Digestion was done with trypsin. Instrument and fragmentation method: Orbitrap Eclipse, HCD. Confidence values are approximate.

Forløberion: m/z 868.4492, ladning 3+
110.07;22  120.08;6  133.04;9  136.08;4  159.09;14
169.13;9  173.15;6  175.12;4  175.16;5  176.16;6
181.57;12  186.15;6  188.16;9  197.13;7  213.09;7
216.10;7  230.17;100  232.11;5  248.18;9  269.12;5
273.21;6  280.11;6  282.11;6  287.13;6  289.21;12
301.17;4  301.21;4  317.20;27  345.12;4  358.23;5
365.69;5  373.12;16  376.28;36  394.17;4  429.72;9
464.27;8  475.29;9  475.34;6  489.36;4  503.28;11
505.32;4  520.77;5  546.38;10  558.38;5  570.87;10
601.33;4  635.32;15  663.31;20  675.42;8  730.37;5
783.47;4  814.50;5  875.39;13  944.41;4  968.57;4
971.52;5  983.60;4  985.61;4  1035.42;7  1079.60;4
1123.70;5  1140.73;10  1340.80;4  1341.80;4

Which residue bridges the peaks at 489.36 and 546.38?
gap=57.02; residue=glycine (G); residue mass=57.02

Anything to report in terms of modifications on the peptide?
Yes, a TMT 6/10/11-plex tag on the N-terminus, carbamidomethylation on C3, carbamidomethylation on C6 and a TMT 6/10/11-plex tag on K18.

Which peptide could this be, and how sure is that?
[+229.1629]-SWC[+57.0215]PDC[+57.0215]VEAEPVIREGLK[+229.1629] (prob. 0.99)

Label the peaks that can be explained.
y1 +K[+229.1629] = 376.28; y2 +L = 489.36; y3 +G = 546.38; y4 +E = 675.42; y8 = 1140.73; y8++ = 570.87; y10 +AE = 1340.80; b1 +[+229.1629]-S = 317.20; b2 +W = 503.28; b3 +C[+57.0215] = 663.31; b5 +PD = 875.39; b6 +C[+57.0215] = 1035.42; y5-NH3 = 814.50; y8-NH3 = 1123.70; a1 = 289.21; a2 = 475.29; a3 = 635.32; internal C[+57.0215]PD = 373.12; immonium C(cam) = 133.04; immonium W = 159.09; cleaved tag = 230.17; y10 isotope = 1341.80

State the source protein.
Thioredoxin domain-containing protein 17 (Txndc17, Q9CQM5), residues 41 to 58.

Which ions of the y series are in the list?
y1, y2, y3, y4, y8 and y10.

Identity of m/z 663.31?
The peak at m/z 663.31 comes from b3, that is, the first 3 residues (SWC), charge 1+.